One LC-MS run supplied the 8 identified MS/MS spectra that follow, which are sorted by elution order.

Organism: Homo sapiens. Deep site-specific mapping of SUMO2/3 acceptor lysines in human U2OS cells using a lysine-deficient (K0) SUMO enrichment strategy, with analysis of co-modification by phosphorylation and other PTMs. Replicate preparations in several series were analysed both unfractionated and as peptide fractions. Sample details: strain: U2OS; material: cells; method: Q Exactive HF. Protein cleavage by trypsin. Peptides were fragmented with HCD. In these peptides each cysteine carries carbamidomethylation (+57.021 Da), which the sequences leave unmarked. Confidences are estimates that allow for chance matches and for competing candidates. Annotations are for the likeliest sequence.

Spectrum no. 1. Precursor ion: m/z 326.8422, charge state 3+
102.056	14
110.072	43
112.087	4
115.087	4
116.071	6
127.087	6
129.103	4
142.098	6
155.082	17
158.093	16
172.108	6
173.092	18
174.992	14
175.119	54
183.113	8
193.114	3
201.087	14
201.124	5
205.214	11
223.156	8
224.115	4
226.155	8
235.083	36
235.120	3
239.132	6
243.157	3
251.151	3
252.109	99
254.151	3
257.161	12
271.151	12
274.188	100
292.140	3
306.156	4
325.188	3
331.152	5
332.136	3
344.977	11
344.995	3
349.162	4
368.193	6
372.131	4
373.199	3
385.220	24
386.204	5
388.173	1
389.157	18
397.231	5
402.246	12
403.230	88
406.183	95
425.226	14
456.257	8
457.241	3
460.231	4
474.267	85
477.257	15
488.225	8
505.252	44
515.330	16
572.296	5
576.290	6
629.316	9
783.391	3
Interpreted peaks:
y1 +R 175.119
y2 +V 274.188
y3 +E 403.230
y4 +A 474.267
b2 +NH 252.109
b3 +P 349.162
b4 +G 406.183
b5 +V 505.252
b6 +A 576.290
y1-NH3 158.093
y2-NH3 257.161
y3-H2O 385.220
y3-NH3 386.204
y3-H2O(2+) 193.114
y4-H2O 456.257
y4-NH3 457.241
b2-NH3 235.083
b3-H2O 331.152
b3-NH3 332.136
b4-H2O 388.173
b4-NH3 389.157
b5-NH3 488.225
a2 224.115
a5 477.257
internal-PG-CO 127.087
internal-PG 155.082
internal-AE-CO 173.092
internal-AE 201.087
internal-HP 235.120
internal-PGV 254.151
internal-HPG 292.140
internal-PGVA 325.188
imm E 102.056
imm H 110.072
imm R-NH3 112.087
Likeliest peptide: NHPGVAEVR
Reliability: very high

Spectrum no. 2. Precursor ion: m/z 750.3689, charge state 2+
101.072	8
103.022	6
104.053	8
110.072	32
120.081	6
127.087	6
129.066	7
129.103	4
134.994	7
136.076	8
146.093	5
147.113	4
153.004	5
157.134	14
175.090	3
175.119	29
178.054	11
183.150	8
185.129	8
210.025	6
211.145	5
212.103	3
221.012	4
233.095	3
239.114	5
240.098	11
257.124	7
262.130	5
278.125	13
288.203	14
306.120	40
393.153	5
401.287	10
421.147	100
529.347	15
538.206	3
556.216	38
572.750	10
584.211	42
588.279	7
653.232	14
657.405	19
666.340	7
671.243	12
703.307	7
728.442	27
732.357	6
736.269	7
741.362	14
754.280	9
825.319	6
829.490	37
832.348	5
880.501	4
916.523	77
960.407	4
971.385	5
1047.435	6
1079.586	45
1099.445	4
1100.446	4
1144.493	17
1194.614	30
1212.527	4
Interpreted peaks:
y1 +R 175.119
y2 +L 288.203
y3 +L 401.287
y4 +Q 529.347
y5 +Q 657.405
y6 +A 728.442
y7 +T 829.490
y8 +S 916.523
y9 +Y 1079.586
y10 +D 1194.614
y11(2+) +H 666.340
b3 +[-17.0265]-QGH 306.120
b4 +D 421.147
b5 +Y 584.211
b6 +S 671.243
b9 +TAQ 971.385
b10 +Q 1099.445
b11 +L 1212.527
b6-H2O 653.232
b7-H2O 754.280
b8-H2O 825.319
a3 278.125
a4 393.153
a5 556.216
precursor-H2O(2+) 741.362
internal-QQ 257.124
imm Q 101.072
imm H 110.072
imm Y 136.076
b10 13C 1100.446
Likeliest peptide: [-17.0265]-QGHDYSTAQQLLR
Reliability: very high

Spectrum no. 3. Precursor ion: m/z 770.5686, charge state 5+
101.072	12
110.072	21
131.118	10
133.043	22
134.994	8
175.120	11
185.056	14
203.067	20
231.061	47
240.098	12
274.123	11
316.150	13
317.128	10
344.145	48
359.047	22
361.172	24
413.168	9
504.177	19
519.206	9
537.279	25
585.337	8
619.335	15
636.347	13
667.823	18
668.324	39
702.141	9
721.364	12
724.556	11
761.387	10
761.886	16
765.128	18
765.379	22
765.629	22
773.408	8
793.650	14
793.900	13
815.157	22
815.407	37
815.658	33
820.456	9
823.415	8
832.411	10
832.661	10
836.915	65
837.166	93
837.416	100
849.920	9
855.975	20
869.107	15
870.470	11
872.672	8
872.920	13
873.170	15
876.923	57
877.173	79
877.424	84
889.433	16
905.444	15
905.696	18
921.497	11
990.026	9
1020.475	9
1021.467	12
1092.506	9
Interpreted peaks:
y1 +R 175.120
y4 +QSF 537.279
y5 +V 636.347
y6 +H 773.408
y14(2+) 820.456
y15(2+) +A 855.975
y16(2+) +M 921.497
y17(2+) +H 990.026
y20(3+) +STD 761.387
b2 +DD 231.061
b3 +L 344.145
b4 +C 504.177
a2 203.067
a3 316.150
imm Q 101.072
imm H 110.072
imm C(cam) 133.043
Likeliest peptide: DDLCSSLSQTHHGQSTDHMAVSRPSVIQHVQSFR via the M+1 peak
Reliability: high

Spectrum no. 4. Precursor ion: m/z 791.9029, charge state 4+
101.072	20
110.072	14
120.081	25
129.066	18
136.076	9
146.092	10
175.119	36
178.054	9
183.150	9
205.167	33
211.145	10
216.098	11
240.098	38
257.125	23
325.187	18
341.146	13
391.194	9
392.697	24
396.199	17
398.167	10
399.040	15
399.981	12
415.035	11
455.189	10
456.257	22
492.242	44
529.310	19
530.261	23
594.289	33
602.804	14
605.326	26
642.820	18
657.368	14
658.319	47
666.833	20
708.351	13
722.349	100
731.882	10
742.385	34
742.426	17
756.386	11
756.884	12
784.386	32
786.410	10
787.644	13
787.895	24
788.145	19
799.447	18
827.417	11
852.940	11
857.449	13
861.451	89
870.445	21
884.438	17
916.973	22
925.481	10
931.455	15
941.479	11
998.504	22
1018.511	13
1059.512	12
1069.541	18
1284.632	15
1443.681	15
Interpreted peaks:
y1 +R 175.119
y3 +TD 391.194
y4 +T 492.242
y5 +I 605.326
y6 +H 742.385
y7 +Q 870.445
y8 +Q 998.504
y9 +A 1069.541
y11 +SQ 1284.632
y11(2+) 642.820
y13(2+) +NL 756.386
y15(2+) +PL 861.451
y16(2+) +Q 925.481
y26(3+) 1018.511
b2 +[-17.0265]-QQ 240.098
b3 +R 396.199
b7 784.386
b7(2+) 392.697
b8 +F 931.455
b9 +Q 1059.512
b9(2+) 530.261
b10(2+) +Q 594.289
b11(2+) +Q 658.319
b12 +Q 1443.681
b12(2+) 722.349
b14(2+) +PL 827.417
b15(2+) +N 884.438
y15-NH3(2+) 852.940
y16-NH3(2+) 916.973
precursor-NH3(4+) 787.644
internal-PL-CO 183.150
internal-PL 211.145
internal-SQ 216.098
internal-QQ 257.125
internal-PLN 325.187
imm Q 101.072
imm H 110.072
imm F 120.081
y13(2+) 13C 756.884
precursor-NH3(4+) 13C 787.895
precursor-NH3(4+) 13C2 788.145
Likeliest peptide: [-17.0265]-QQRPGPHFQQQQPLNLSQAQQHITTDR
Reliability: very high

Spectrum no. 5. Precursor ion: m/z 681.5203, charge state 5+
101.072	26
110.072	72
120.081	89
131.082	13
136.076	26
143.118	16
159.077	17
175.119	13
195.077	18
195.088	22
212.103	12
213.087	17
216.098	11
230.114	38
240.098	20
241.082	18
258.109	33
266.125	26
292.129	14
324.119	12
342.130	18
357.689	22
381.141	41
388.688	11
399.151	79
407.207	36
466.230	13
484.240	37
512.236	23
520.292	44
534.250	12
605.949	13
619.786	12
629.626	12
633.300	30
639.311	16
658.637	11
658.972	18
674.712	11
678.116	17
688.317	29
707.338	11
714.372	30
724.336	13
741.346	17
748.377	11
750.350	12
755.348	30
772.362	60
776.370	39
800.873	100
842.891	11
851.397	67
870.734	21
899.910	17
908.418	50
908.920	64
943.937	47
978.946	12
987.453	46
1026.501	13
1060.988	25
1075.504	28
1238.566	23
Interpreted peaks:
y1 +R 175.119
y3 +TM 407.207
y4 +L 520.292
y6 +GH 714.372
y6(2+) 357.689
y9 +MTE 1075.504
y10 +Y 1238.566
y10(2+) 619.786
y11(2+) +H 688.317
y13(2+) +PA 772.362
y14(2+) +G 800.873
y14(3+) 534.250
y15(2+) +T 851.397
y16(2+) +N 908.418
y16(3+) 605.949
y17(2+) +A 943.937
y17(3+) 629.626
y18(2+) +S 987.453
y18(3+) 658.637
y19(2+) +F 1060.988
y20(3+) +Q 750.350
y23(3+) +PTY 870.734
b2 +QE 258.109
y16-NH3(2+) 899.910
y18-NH3(2+) 978.946
b2-H2O 240.098
b2-NH3 241.082
b3-NH3 342.130
b4-NH3 399.151
b5-NH3 512.236
b7-H2O 639.311
b8-H2O 776.370
b8-H2O(2+) 388.688
b12-H2O(2+) 633.300
b16-H2O(2+) 842.891
a1 101.072
a2 230.114
precursor-NH3(5+) 678.116
internal-TG-CO 131.082
internal-TG 159.077
internal-GH 195.088
internal-NT 216.098
internal-AGH 266.125
internal-YQ 292.129
internal-PTYQFS 724.336
imm H 110.072
imm F 120.081
imm Y 136.076
y18(3+) 13C 658.972
y16(2+) 13C 908.920
Likeliest peptide: QETGIAGHPTYQFSANTGPAHYMTEGHLTMR
Reliability: very high

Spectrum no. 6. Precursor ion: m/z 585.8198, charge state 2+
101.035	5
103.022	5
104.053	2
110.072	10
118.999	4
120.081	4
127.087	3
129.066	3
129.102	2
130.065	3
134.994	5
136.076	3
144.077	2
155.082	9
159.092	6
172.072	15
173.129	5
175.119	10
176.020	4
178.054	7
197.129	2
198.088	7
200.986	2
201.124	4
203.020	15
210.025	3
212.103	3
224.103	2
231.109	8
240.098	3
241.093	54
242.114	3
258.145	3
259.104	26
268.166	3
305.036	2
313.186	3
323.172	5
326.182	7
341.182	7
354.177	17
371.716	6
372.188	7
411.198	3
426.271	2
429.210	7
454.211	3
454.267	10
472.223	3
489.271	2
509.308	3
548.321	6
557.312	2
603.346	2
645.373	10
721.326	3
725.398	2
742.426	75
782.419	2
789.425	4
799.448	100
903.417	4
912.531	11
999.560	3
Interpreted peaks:
y1 +R 175.119
y4 +PYL 548.321
y5 +P 645.373
y6 +P 742.426
y6(2+) 371.716
y7 +G 799.448
y8 +L 912.531
y9 +S 999.560
b1 +[+43.0058]-G 101.035
b2 +A 172.072
b3 +S 259.104
b4 +L 372.188
b5 +G 429.210
y6-NH3 725.398
y7-NH3 782.419
b3-H2O 241.093
b4-H2O 354.177
b5-H2O 411.198
a2 144.077
a3 231.109
internal-GP-CO 127.087
internal-GP 155.082
internal-SL-CO 173.129
internal-SL 201.124
internal-SLG 258.145
internal-LGP 268.166
imm Y 136.076
Likeliest peptide: [+43.0058]-GASLGPPPYLR
Reliability: very high

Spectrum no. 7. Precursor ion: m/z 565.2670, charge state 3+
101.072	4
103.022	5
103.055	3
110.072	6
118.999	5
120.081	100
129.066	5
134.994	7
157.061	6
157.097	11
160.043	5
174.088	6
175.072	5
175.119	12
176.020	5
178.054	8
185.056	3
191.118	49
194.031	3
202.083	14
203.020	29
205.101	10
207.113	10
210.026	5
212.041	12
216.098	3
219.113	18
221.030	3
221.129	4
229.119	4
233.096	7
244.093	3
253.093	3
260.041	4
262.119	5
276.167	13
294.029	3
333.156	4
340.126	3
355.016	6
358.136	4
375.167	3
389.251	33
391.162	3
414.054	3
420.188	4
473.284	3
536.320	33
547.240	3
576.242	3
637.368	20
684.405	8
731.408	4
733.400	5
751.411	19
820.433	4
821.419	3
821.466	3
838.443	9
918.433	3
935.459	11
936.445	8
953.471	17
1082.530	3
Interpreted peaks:
y1 +R 175.119
y2 +T 276.167
y3 +L 389.251
y4 +F 536.320
y5 +T 637.368
y6 +N 751.411
y7 +S 838.443
y8 +N[+0.9840] 953.471
b2 +AF 219.113
b3 +N 333.156
b4 +S 420.188
y6-H2O 733.400
y7-H2O 820.433
y7-NH3 821.419
y8-H2O 935.459
y8-NH3 936.445
y9-H2O 1082.530
b6-H2O 576.242
a2 191.118
internal-SS-H2O 157.061
internal-NS-CO 174.088
internal-SS 175.072
internal-NS 202.083
internal-NT 216.098
internal-FN 262.119
imm F 120.081
Likeliest peptide: AFNSSSFN[+0.9840]SNTFLTR
Reliability: very high

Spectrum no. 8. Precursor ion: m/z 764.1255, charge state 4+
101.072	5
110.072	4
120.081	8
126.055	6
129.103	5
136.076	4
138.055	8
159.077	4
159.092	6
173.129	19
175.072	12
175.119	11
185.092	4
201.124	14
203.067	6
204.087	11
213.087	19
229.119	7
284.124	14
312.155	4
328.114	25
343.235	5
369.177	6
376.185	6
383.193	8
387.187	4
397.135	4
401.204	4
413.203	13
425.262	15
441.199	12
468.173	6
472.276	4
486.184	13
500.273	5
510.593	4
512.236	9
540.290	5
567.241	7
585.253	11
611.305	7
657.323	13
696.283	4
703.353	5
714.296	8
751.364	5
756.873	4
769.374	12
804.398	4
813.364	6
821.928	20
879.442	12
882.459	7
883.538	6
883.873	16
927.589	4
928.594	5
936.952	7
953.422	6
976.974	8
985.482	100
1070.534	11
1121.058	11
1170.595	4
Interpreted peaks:
y1 +R 175.119
y3 +IH 425.262
y4 +D 540.290
y5 +Y 703.353
y6 +T 804.398
y12(3+) 510.593
y13(2+) +I 821.928
y14(2+) +D 879.442
y15(2+) +D 936.952
y16(2+) +P 985.482
y16(3+) 657.323
y18(2+) +GL 1070.534
y19(2+) +T 1121.058
y20(2+) +V 1170.595
b2 +DS 203.067
b5 +PDA 486.184
b6 +V 585.253
b7 +E 714.296
b8 +V 813.364
y12-NH3(2+) 756.873
y16-NH3(2+) 976.974
b4-H2O 397.135
b5-H2O 468.173
b6-H2O 567.241
b7-H2O 696.283
b10-H2O 953.422
a2 175.072
internal-TG 159.077
internal-VT-CO 173.129
internal-SP 185.092
internal-VT 201.124
internal-PD 213.087
internal-VE 229.119
internal-PDA 284.124
internal-PDD 328.114
internal-PDAV 383.193
internal-EVTG 387.187
internal-LPDD 441.199
internal-PDAVE 512.236
internal-PDAVEV 611.305
imm H 110.072
imm F 120.081
imm Y 136.076
Likeliest peptide: DSPDAVEVTGLPDDIPFRNPNTYDIHR
Reliability: very high